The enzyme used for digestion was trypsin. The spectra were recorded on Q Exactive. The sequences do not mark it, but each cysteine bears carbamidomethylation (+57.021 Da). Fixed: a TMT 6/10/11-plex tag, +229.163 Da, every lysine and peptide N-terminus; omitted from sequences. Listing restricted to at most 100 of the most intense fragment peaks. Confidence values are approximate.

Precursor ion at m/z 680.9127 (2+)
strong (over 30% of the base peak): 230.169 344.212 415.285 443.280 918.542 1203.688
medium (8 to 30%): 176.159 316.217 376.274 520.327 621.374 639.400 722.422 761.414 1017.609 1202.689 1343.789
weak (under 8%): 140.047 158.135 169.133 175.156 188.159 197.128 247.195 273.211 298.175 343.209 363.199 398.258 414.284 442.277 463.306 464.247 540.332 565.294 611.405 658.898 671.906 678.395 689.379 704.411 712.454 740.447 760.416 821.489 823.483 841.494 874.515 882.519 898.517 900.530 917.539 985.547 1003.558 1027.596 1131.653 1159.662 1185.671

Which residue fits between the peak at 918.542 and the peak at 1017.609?
The two peaks differ by 99.067; this matches valine (V), residue mass 99.068.

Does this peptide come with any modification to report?
No modification to report.

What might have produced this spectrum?
NVPVTTGSK
Chance of being right: 99%

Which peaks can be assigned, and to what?
y7 at 918.542, b1 at 344.212, b2 at 443.280, a2 at 415.285, whole tag at 230.169, y5 at 722.422, y3 at 520.327, y4 at 621.374, y1 at 376.274, a1 at 316.217, b4 at 639.400, y8 at 1017.609, y6 at 821.489, y2 at 463.306, b5 at 740.447, VP internal at 197.128, VP-CO internal at 169.133, y7-H2O at 900.530, precursor-H2O 2+ at 671.906, b3 at 540.332, a4 at 611.405, b6 at 841.494, b8 at 985.547, PVT internal at 298.175, b7 at 898.517, y5-H2O at 704.411, a5 at 712.454, b6-H2O at 823.483

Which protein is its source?
Prohibitin (NEMVEDRAFT_v1g177481, A7RG85), residues 75 to 83.